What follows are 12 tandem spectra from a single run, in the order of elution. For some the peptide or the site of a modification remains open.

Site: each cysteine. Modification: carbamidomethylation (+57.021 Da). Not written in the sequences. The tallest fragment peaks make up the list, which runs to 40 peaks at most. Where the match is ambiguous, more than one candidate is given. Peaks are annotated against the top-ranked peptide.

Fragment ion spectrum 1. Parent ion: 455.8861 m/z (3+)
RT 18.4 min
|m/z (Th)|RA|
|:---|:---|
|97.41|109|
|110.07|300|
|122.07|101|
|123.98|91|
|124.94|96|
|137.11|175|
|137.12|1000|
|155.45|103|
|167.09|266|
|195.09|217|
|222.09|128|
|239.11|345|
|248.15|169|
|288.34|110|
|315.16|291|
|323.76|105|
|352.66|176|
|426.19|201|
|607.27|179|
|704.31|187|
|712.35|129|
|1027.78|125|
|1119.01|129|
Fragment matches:
- y2, 315.16
- y4, 607.27
- y5, 704.31
- y5^2+, 352.66
- b2, 239.11
- y1-18, 137.12
- y3-18, 426.19
- imm. H, 110.07
Assignment: THTGEK(+8)PYECK(+8)
How sure: 85%
Chemical formula: C45[13C]12H88N12[15N]4O20S
Bond coverage: 4 of 10

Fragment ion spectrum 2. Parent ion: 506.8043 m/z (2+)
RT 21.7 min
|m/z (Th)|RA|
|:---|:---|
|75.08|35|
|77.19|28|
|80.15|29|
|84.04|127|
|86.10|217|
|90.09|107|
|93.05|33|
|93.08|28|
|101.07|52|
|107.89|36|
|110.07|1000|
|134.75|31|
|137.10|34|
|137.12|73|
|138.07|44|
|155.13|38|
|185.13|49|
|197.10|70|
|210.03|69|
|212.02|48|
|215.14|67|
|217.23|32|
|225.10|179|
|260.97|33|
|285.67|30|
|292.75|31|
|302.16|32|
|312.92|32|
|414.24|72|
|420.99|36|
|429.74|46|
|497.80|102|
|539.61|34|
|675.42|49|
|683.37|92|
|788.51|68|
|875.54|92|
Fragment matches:
- y1, 155.13
- y6, 675.42
- y7, 788.51
- y8, 875.54
- b2, 225.10
- b8^2+, 429.74
- y1-18, 137.12
- a2, 197.10
- prec-18^2+, 497.80
- imm. L/I, 86.10
- imm. H, 110.07
Assignment: HSLSGR(+10)PLK(+8)
How sure: 99%
Chemical formula: C31[13C]12H75N9[15N]6O12
Bond coverage: 4 of 8

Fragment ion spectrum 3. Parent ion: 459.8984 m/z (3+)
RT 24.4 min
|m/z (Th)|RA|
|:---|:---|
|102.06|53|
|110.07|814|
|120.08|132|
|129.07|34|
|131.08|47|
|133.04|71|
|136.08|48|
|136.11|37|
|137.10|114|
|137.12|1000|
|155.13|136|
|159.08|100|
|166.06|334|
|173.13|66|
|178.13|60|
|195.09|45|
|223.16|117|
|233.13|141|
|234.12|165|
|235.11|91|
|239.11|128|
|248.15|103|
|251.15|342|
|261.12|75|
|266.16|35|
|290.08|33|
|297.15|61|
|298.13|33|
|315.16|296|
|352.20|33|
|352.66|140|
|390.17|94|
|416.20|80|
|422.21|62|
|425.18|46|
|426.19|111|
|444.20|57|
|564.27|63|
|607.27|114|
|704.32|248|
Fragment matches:
- y1, 155.13
- y2, 315.16
- y3, 444.20
- y4, 607.27
- y5, 704.32
- y5^2+, 352.66
- y9^2+, 564.27
- y10^3+, 422.21
- b2, 251.15
- b3, 352.20
- y1-18, 137.12
- y2-18, 297.15
- y2-17, 298.13
- y3-18, 426.19
- a2, 223.16
- TG-28 internal, 131.08
- TG internal, 159.08
- PY-28 internal, 233.13
- HT internal, 239.11
- EK(+8)-18 internal, 248.15
- PY internal, 261.12
- EK(+8) internal, 266.16
- EC internal, 290.08
- PYE internal, 390.17
- HTGE internal, 425.18
- imm. E, 102.06
- imm. H, 110.07
- imm. C(cam), 133.04
- imm. Y, 136.08
Assignment: IHTGEK(+8)PYECK(+8)
How sure: 50%
Runners-up: LHTGEK(+8)PYECK(+8) (prob. 50%)
The I/L forms fit the peaks equally well.

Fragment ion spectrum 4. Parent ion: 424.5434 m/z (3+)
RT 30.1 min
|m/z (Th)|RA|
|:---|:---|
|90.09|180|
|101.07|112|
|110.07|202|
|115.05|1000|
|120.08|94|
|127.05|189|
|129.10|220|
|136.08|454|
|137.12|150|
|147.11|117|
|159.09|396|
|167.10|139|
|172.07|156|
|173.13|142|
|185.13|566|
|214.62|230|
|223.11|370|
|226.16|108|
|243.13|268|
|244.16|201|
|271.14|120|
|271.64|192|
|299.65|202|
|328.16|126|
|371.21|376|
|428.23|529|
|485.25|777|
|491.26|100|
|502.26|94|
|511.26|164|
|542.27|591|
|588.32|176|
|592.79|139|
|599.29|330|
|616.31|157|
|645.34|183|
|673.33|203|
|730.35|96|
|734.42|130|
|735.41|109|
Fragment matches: -
Assignment: no reliable match

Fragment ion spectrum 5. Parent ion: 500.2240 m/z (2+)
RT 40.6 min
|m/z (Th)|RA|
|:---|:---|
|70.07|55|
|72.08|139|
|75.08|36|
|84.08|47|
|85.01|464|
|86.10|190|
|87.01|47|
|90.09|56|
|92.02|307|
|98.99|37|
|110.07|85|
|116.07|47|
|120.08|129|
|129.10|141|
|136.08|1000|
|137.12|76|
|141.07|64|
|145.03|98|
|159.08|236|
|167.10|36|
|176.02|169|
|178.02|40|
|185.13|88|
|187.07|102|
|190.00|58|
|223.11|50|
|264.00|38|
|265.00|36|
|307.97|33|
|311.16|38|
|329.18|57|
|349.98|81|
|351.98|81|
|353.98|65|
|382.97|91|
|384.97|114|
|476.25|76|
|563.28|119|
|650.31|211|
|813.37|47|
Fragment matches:
- y1, 185.13
- y3, 329.18
- y4, 476.25
- y5, 563.28
- y6, 650.31
- y7, 813.37
- b2, 187.07
- a2, 159.08
- imm. F, 120.08
- imm. Y, 136.08
Assignment: DAYSSFGSR(+10)
How sure: 99%
Chemical formula: C36[13C]6H60N8[15N]4O16
Bond coverage: 6 of 8

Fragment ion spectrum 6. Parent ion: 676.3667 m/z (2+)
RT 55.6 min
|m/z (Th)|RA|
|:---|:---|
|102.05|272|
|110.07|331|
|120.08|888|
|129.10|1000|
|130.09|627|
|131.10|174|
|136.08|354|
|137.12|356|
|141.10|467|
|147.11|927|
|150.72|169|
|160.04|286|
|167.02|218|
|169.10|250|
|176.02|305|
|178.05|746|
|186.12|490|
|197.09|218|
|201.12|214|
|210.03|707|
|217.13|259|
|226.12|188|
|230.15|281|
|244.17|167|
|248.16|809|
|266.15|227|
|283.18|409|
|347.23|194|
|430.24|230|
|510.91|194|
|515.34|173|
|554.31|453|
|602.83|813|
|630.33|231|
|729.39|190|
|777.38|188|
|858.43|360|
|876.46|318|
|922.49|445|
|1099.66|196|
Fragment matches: -
Assignment: none found

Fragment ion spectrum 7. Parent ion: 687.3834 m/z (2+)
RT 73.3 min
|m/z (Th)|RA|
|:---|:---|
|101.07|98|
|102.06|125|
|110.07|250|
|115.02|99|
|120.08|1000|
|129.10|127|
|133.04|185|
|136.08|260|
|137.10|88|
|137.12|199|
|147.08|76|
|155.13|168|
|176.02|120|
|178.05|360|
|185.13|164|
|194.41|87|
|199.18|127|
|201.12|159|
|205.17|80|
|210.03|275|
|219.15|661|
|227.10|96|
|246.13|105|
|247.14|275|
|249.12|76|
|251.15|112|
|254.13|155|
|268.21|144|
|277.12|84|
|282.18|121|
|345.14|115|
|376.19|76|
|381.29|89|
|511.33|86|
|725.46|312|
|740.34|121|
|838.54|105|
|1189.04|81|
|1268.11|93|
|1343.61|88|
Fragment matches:
- y1, 155.13
- y2, 268.21
- y3, 381.29
- y7, 725.46
- y8, 838.54
- b2, 247.14
- b3, 376.19
- y1-18, 137.12
- a2, 219.15
- IS internal, 201.12
- FE-28 internal, 249.12
- FE internal, 277.12
- imm. E, 102.06
- imm. F, 120.08
- imm. C(cam), 133.04
Assignment: VFECISSGIILK(+8)
How sure: 99%
Chemical formula: C56[13C]6H104N12[15N]2O18S
Bond coverage: 7 of 11

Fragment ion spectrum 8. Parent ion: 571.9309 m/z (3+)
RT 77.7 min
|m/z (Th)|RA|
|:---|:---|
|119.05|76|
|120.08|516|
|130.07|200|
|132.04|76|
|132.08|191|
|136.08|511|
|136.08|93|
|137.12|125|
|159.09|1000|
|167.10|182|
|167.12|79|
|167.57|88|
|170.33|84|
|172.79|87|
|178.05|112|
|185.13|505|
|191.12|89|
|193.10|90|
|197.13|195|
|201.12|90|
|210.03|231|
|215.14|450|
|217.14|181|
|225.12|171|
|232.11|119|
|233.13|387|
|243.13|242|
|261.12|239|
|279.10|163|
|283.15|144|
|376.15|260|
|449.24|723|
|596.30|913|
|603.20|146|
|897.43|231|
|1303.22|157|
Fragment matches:
- y1, 185.13
- y3, 449.24
- y3^2+, 225.12
- y4, 596.30
- b2, 243.13
- y1-18, 167.12
- a2, 215.14
- PY-28 internal, 233.13
- PY internal, 261.12
- YD internal, 279.10
- PYD internal, 376.15
- imm. F, 120.08
- imm. Y, 136.08
- imm. W, 159.09
Assignment: ELAPYDENWFYTR(+10)
How sure: 60%

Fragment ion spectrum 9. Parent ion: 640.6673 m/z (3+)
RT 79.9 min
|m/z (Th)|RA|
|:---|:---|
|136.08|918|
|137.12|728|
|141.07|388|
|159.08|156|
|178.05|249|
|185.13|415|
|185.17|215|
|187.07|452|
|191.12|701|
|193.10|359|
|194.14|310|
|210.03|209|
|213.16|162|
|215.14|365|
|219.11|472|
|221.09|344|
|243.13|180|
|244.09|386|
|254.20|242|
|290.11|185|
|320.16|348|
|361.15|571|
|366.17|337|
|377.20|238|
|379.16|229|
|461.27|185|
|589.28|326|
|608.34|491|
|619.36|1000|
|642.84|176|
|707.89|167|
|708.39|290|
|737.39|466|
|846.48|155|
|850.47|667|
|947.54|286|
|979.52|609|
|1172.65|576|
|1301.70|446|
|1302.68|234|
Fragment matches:
- y1, 185.13
- y3, 461.27
- y4, 608.34
- y5, 737.39
- y6, 850.47
- y7, 979.52
- y9, 1172.65
- y10, 1301.70
- y11^2+, 707.89
- b2, 187.07
- b3, 244.09
- y10-17^2+, 642.84
- a2, 159.08
- VL-28 internal, 185.17
- GY-28 internal, 193.10
- GK(+8) internal, 194.14
- VL internal, 213.16
- LE-28 internal, 215.14
- GY internal, 221.09
- LE internal, 243.13
- GYV internal, 320.16
- imm. Y, 136.08
Assignment: ADGYVLEGK(+8)ELEFYLR(+10)
How sure: 99%
Chemical formula: C76[13C]12H132N14[15N]6O27
Bond coverage: 11 of 15

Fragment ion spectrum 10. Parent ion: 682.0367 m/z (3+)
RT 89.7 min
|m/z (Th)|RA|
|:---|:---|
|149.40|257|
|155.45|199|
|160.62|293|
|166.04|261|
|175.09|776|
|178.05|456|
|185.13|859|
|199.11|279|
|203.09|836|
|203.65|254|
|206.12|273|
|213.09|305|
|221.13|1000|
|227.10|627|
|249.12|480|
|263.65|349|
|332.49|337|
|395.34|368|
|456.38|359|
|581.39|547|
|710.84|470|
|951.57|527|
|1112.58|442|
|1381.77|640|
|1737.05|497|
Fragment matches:
- y1, 185.13
- y4, 581.39
- y7, 951.57
- y12, 1381.77
- b2, 203.09
- a2, 175.09
Assignment: MAVTFIGNSTAIQELFK(+8)R(+10)
How sure: 70%

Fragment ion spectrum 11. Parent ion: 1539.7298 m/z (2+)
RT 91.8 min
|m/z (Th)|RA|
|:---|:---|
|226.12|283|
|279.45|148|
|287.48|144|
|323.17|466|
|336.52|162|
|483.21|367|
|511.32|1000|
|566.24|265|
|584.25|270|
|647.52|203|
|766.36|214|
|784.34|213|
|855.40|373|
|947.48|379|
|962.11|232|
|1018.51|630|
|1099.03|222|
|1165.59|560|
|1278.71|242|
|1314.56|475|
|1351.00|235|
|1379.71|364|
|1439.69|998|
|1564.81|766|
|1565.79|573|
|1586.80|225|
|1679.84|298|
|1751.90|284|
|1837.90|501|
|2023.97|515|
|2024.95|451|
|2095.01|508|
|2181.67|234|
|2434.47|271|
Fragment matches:
- y4, 511.32
- y8, 947.48
- y9, 1018.51
- y10, 1165.59
- y12, 1379.71
- y14, 1564.81
- y15, 1679.84
- y17, 1837.90
- y18, 2023.97
- y19, 2095.01
- y26^2+, 1439.69
- b7, 784.34
- PQ internal, 226.12
- PPQ internal, 323.17
- PPQCT internal, 584.25
Assignment: AEPPQCTSLAWSADGQTLFAGYTDNLVR(+10)
How sure: 90%
Chemical formula: C128[13C]6H202N32[15N]4O45S
Bond coverage: 12 of 27

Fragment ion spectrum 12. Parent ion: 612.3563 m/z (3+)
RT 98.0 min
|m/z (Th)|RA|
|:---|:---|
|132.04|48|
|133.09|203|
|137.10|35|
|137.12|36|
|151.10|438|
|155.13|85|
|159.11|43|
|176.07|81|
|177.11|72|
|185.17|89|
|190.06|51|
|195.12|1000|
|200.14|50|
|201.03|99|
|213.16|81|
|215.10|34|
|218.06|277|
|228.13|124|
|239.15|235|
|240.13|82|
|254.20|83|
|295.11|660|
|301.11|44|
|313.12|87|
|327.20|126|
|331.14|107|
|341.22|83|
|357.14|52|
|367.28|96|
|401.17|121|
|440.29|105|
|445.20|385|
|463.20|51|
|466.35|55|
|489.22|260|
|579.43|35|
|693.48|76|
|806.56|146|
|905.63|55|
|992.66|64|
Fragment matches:
- y1, 155.13
- y2, 254.20
- y3, 367.28
- y4, 466.35
- y5, 579.43
- y6, 693.48
- y7, 806.56
- y8, 905.63
- y9, 992.66
- b2, 218.06
- b3, 331.14
- y1-18, 137.12
- a2, 190.06
Assignment: GCIVDANLSVLNLVIVK(+8)
How sure: 99%
Chemical formula: C75[13C]6H143N19[15N]2O24S
Bond coverage: 11 of 16

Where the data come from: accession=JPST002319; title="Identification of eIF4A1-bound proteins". Species of origin: Homo sapiens. Sample conditions: strain: HEK293; material: cells; extract: streptavidin pulldown; silac mix: light naive cells vs heavy SBP-tagged eIF4A1-expressing cells. Proteins were subjected to digestion with trypsin. Acquired on Q Exactive.